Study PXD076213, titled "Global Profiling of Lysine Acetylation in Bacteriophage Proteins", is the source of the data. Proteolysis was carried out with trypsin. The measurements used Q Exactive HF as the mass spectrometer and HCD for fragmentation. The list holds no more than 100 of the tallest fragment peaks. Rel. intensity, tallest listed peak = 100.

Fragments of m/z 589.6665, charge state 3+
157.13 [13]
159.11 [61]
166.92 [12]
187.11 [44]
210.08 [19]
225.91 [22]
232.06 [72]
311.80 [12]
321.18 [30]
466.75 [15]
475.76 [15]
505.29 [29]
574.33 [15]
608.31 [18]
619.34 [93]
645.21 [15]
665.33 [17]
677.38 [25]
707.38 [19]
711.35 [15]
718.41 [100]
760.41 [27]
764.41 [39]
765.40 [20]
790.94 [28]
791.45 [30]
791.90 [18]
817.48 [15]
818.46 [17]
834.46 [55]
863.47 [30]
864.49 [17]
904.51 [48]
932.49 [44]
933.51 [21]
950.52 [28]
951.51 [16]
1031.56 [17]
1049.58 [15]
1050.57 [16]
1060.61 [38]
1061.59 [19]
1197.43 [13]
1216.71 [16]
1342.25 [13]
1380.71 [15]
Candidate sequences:
  VSGGLHGVGVSVVNALSSK: 99%
PTMs: none | Chemical formula: C76H131N23O25 | Calculated monoisotopic mass: 1765.9686 Da | Cleavages seen: 13 of 18 | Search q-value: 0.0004 | Neutral mass: 1765.978 Da | Stretches of unproven order: G3-L5, A15-L16, S17-K19
What each peak is: y3 at 321.18, y5 at 505.29, y6 at 619.34, y7 at 718.41, y8 at 817.48, y9 at 904.51, y11 at 1060.61, y13 at 1216.71, y14^2+ at 677.38, y17^2+ at 790.94, y18^2+ at 834.46, b2 at 187.11, b7 at 608.31, b8 at 707.38, b9 at 764.41, b10 at 863.47, b11 at 950.52, b11^2+ at 475.76, b12 at 1049.58, b11-18 at 932.49, b11-18^2+ at 466.75, b12-18 at 1031.56, a2 at 159.11, y17^2+ iso1 at 791.45